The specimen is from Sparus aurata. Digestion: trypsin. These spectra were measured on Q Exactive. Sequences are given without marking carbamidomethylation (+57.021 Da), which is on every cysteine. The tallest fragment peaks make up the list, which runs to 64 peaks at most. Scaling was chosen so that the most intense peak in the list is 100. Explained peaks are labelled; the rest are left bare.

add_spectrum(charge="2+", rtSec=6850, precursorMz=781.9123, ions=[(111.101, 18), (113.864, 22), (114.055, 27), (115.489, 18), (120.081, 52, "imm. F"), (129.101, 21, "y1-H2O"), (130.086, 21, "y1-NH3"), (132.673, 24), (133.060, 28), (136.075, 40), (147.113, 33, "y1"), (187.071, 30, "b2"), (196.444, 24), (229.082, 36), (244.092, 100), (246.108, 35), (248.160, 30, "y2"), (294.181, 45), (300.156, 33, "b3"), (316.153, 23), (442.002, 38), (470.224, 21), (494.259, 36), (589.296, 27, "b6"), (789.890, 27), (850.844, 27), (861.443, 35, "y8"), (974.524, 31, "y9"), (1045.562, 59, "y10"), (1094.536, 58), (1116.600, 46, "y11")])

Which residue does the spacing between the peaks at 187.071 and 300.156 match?
Taking the difference yields 113.085, in agreement with leucine or isoleucine (L/I), residue mass 113.084.

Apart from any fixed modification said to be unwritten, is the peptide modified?
Yes, namely deamidation on N1.

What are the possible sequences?
- N[Deamidated]ALFAAINQGSNITK	98%

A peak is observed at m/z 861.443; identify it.
It is y8 at m/z 861.443: the last 8 residues (NQGSNITK), charge 1+.

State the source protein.
Adenylyl cyclase-associated protein (CAP1, A0A671U7N5), residues 258 to 272.